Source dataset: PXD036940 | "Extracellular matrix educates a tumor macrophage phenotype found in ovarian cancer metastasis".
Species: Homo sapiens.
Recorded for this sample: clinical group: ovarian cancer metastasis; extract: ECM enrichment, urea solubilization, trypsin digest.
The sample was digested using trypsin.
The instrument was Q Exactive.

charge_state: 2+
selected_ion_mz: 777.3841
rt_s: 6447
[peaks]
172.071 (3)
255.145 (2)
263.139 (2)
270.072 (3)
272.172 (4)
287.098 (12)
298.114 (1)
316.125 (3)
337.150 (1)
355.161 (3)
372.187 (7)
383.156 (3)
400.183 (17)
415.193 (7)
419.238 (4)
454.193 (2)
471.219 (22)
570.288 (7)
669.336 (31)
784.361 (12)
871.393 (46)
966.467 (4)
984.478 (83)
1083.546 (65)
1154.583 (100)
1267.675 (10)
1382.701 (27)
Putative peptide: [Carbamyl]-QDIAVISDSYFPR (moderate, 80%)
Observed mass: 1552.754 Da
Annotated peaks:
  172.071 b1
  255.145 y2-NH3
  270.072 b2-NH3
  272.172 y2
  287.098 b2
  372.187 a3
  383.156 b3-NH3
  400.183 b3
  419.238 y3
  454.193 b4-NH3
  471.219 b4
  570.288 b5
  669.336 y5
  784.361 y6
  871.393 y7
  966.467 y8-H2O
  984.478 y8
  1083.546 y9
  1154.583 y10
  1267.675 y11
  1382.701 y12